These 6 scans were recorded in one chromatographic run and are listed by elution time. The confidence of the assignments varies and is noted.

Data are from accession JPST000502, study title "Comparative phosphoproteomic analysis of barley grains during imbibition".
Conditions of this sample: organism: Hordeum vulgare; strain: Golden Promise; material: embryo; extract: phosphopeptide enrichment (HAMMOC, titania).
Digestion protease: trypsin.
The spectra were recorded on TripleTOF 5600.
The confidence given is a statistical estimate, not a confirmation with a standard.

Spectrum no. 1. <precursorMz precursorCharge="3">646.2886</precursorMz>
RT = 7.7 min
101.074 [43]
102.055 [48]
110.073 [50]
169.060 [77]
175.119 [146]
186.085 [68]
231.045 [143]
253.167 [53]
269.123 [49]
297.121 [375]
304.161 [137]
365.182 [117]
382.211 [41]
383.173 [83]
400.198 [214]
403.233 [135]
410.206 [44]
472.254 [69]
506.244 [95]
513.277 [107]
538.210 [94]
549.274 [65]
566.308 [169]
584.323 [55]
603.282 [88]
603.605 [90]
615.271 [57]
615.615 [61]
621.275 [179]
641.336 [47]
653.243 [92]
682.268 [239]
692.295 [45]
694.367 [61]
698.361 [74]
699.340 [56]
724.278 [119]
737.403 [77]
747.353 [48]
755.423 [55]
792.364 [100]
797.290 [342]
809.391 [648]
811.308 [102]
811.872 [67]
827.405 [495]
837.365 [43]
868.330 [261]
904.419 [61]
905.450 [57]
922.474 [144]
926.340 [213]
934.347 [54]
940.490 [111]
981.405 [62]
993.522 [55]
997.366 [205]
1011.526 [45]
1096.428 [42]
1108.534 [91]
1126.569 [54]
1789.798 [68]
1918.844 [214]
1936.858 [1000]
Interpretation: EGQLRQDLADC[Glutathione]VER (strong)
Observed mass: 1935.844 Da
Assigned peaks: 102.055 -> a1; 169.060 -> b2-H2O; 175.119 -> y1; 297.121 -> b3-H2O; 304.161 -> y2; 400.198 -> int RQD; 403.233 -> y3; 410.206 -> b4-H2O; 566.308 -> b5-H2O; 584.323 -> b5; 603.282 -> y13^3; 694.367 -> b6-H2O; 809.391 -> b7-H2O; 811.308 -> y4; 811.872 -> y11^2; 827.405 -> b7; 904.419 -> y13^2; 922.474 -> b8-H2O; 926.340 -> y5; 940.490 -> b8; 993.522 -> b9-H2O; 997.366 -> y6; 1011.526 -> b9; 1108.534 -> b10-H2O; 1126.569 -> b10; 1789.798 -> y13-H2O; 1936.858 -> precursor

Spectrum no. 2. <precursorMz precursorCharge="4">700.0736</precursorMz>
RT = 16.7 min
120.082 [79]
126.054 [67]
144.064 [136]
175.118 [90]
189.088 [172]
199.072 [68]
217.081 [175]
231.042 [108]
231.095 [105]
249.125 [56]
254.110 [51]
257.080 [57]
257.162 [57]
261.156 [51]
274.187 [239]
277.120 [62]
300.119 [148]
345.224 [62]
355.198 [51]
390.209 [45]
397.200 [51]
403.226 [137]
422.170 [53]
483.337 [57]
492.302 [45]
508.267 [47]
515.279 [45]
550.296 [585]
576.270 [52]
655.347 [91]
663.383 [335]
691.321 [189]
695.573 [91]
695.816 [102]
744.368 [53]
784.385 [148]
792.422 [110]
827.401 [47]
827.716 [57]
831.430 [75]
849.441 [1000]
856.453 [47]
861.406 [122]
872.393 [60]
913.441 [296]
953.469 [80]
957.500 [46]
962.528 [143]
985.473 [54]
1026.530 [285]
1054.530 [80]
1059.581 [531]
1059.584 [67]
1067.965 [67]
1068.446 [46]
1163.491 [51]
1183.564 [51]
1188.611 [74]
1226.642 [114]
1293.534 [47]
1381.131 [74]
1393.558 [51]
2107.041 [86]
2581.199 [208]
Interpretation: DTTEEDLRQLC[Glutathione]EPLGEIFEVR (weak)
Observed mass: 2796.265 Da
Assigned peaks: 120.082 -> Imm-F; 175.118 -> y1; 189.088 -> a2; 199.072 -> b2-H2O; 217.081 -> b2; 249.125 -> int FE-CO; 257.162 -> y2-NH3; 274.187 -> y2; 277.120 -> int FE; 300.119 -> b3-H2O; 403.226 -> y3; 550.296 -> y4; 663.383 -> y5; 695.573 -> precursor-H2O^4; 695.816 -> precursor-NH3^4; 784.385 -> y17^3; 792.422 -> y6; 827.401 -> y18^3; 831.430 -> y7-H2O; 849.441 -> y7; 962.528 -> y8; 1059.584 -> y9; 1067.965 -> b16^2; 1183.564 -> b10-H2O; 1188.611 -> y10; 2107.041 -> y15; 2581.199 -> y19

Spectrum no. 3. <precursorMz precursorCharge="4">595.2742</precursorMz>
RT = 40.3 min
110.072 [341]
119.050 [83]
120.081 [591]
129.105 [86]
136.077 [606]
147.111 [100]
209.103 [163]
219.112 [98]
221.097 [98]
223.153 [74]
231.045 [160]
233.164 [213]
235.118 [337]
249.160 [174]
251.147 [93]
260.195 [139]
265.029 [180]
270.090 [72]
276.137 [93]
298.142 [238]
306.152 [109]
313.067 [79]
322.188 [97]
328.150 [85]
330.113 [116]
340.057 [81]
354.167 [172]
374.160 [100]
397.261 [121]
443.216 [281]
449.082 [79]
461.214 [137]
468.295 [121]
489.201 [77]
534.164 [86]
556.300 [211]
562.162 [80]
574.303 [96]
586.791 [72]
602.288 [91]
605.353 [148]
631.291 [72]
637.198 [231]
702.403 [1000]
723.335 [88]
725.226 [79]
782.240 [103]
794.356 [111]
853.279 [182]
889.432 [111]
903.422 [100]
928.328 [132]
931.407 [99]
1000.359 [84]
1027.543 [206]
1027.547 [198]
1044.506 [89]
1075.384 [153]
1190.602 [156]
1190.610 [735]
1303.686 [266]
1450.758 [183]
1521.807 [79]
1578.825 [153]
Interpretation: DC[Glutathione]LYGAFIYSTHPHAHIK (strong)
Observed mass: 2377.068 Da
Assigned peaks: 110.072 -> Imm-H; 120.081 -> Imm-F; 136.077 -> Imm-Y; 147.111 -> y1; 209.103 -> int HA; 219.112 -> int AF; 235.118 -> int HP; 260.195 -> y2; 276.137 -> int GAF; 322.188 -> int AHI; 397.261 -> y3; 443.216 -> int HPHA; 468.295 -> y4; 556.300 -> int PHAHI; 586.791 -> y10-H2O^2; 605.353 -> y5; 637.198 -> b3; 702.403 -> y6; 782.240 -> b4-H2O; 928.328 -> b6; 1027.543 -> y9; 1075.384 -> b7; 1190.610 -> y10; 1303.686 -> y11; 1450.758 -> y12; 1521.807 -> y13; 1578.825 -> y14

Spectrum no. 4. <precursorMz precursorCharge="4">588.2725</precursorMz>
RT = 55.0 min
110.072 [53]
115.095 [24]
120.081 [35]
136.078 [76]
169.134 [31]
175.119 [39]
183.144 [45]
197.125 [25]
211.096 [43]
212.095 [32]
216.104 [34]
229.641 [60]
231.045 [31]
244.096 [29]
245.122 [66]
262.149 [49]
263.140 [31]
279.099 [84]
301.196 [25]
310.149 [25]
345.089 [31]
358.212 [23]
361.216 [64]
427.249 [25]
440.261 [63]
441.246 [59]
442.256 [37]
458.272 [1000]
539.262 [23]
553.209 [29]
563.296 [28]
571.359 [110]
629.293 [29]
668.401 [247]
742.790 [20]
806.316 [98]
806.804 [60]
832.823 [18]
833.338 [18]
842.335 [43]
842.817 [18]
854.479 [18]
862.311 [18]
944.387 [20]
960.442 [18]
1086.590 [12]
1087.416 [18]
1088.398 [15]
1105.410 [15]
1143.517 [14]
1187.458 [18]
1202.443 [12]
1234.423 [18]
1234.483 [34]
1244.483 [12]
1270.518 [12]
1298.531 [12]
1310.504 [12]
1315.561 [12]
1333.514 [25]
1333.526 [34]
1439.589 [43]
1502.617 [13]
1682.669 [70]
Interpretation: NEC[Glutathione]INHAFVYDAPLPVSR (moderate)
Observed mass: 2349.061 Da
Assigned peaks: 110.072 -> Imm-H; 120.081 -> Imm-F; 136.078 -> Imm-Y; 175.119 -> y1; 229.641 -> y4^2; 244.096 -> b2; 245.122 -> y2-NH3; 262.149 -> y2; 263.140 -> int VY; 279.099 -> int YD; 361.216 -> y3; 440.261 -> y4-H2O; 441.246 -> y4-NH3; 458.272 -> y4; 571.359 -> y5; 668.401 -> y6; 806.316 -> b11^2; 832.823 -> b12-H2O^2; 854.479 -> y8; 1234.483 -> b8; 1333.526 -> b9; 1682.669 -> b12

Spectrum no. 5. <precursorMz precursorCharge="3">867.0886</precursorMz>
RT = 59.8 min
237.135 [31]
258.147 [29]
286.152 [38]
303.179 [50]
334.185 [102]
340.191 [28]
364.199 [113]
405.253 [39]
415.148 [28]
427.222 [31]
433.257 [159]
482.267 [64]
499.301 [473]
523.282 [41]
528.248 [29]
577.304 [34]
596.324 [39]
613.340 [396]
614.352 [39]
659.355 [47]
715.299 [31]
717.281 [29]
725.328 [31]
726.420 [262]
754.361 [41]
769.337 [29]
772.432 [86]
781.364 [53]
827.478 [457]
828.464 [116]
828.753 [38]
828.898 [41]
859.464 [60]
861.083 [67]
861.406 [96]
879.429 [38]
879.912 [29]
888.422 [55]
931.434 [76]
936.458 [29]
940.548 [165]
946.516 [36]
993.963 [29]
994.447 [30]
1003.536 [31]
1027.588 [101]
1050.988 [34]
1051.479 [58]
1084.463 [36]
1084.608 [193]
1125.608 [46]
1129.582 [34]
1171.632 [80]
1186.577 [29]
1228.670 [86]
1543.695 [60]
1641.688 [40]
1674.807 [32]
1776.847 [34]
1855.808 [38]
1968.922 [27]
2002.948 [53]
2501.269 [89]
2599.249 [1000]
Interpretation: PVHVPELSSGGS[Phospho]GSGSGSLTLNPVQR (weak); or PVHVPELSSGGSGS[Phospho]GSGSLTLNPVQR (weak)
Positional isomers that this scan does not fully resolve.
Observed mass: 2598.244 Da
Assigned peaks for the first candidate: 237.135 -> int VH; 258.147 -> int GSL; 286.152 -> y2-NH3; 303.179 -> y2; 334.185 -> b3; 427.222 -> int PELS; 433.257 -> b4; 482.267 -> y4-NH3; 499.301 -> y4; 596.324 -> y5-NH3; 613.340 -> y5; 659.355 -> b6; 726.420 -> y6; 772.432 -> b7; 781.364 -> b18-H3PO4^2; 827.478 -> y7; 859.464 -> b8; 861.083 -> precursor-H2O^3; 861.406 -> precursor-NH3^3; 888.422 -> b20-H3PO4^2; 940.548 -> y8; 946.516 -> b9; 993.963 -> b21^2; 1003.536 -> b10; 1027.588 -> y9; 1050.988 -> b22^2; 1084.608 -> y10; 1129.582 -> b12-H3PO4; 1171.632 -> y11; 1186.577 -> b13-H3PO4; 1228.670 -> y12; 1641.688 -> b18-H2O; 1674.807 -> b19-H3PO4; 1855.808 -> b20-H2O; 1968.922 -> b21-H2O; 2002.948 -> b22-H3PO4; 2599.249 -> precursor

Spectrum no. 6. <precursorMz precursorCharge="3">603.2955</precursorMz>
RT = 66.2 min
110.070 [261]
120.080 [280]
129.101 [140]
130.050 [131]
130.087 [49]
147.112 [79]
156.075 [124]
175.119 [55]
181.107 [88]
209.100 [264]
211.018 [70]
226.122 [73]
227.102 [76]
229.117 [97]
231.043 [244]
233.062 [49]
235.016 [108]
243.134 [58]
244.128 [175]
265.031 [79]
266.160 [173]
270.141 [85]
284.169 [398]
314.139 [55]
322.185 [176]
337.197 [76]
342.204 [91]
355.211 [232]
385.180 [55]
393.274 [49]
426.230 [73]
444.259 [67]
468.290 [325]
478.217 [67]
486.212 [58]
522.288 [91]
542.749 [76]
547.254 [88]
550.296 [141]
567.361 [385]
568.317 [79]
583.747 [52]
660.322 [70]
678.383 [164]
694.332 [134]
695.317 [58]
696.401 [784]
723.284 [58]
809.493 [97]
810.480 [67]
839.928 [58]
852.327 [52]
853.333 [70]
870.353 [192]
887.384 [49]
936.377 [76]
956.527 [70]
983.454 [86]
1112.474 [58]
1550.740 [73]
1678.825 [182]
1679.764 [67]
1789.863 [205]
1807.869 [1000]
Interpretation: KDSLC[Glutathione]FIEVIAHK (moderate)
Observed mass: 1806.865 Da
Assigned peaks: 110.070 -> Imm-H; 120.080 -> Imm-F; 129.101 -> y1-H2O; 130.087 -> y1-NH3; 147.112 -> y1; 226.122 -> b2-H2O; 227.102 -> b2-NH3; 229.117 -> int EV; 243.134 -> int IE; 244.128 -> b2; 266.160 -> y2-H2O; 284.169 -> y2; 314.139 -> b3-NH3; 322.185 -> int IAH; 337.197 -> y3-H2O; 355.211 -> y3; 426.230 -> b4-H2O; 468.290 -> y4; 567.361 -> y5; 678.383 -> y6-H2O; 696.401 -> y6; 809.493 -> y7; 852.327 -> b5; 1112.474 -> b7; 1679.764 -> y12; 1807.869 -> precursor